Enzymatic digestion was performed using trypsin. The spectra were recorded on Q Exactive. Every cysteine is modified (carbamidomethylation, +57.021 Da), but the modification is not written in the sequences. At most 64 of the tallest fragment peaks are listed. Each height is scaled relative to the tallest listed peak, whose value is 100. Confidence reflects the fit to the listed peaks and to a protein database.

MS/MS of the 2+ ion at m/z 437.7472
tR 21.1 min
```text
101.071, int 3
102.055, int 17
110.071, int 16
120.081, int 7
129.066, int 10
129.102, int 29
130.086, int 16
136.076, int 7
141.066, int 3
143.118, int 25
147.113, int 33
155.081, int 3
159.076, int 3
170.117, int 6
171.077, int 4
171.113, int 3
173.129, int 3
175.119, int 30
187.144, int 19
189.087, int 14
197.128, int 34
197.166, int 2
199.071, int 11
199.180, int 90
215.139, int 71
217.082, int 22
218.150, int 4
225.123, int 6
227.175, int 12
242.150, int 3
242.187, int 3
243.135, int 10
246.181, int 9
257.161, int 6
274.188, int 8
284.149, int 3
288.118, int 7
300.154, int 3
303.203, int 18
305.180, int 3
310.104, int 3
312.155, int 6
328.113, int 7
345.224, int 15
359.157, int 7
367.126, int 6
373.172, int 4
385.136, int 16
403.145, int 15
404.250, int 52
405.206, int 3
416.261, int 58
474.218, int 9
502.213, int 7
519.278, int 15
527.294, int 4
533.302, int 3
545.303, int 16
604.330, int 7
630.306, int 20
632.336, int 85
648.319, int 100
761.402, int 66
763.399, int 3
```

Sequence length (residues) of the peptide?
Peptide length = 8 residues.

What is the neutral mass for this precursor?
873.480 Da, which is the difference m/z − 1.00728 multiplied by 2.

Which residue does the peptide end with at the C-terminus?
That is lysine (K).

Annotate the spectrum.
102.06: imm. E
129.10: y1-H2O
130.09: y1-NH3
147.11: y1
199.18: a2
227.18: b2
246.18: y2
303.20: y3
373.17: int. DTGV
403.15: int. EDTG
404.25: y4
519.28: y5
630.31: y6-H2O
648.32: y6
761.40: y7

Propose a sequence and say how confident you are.
IIEDTGVK 0.99

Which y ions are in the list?
y1, y2, y3, y4, y5, y6 and y7.

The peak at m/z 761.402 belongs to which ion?
At m/z 761.402: y7, corresponding to the last 7 residues (IEDTGVK), charge 1+.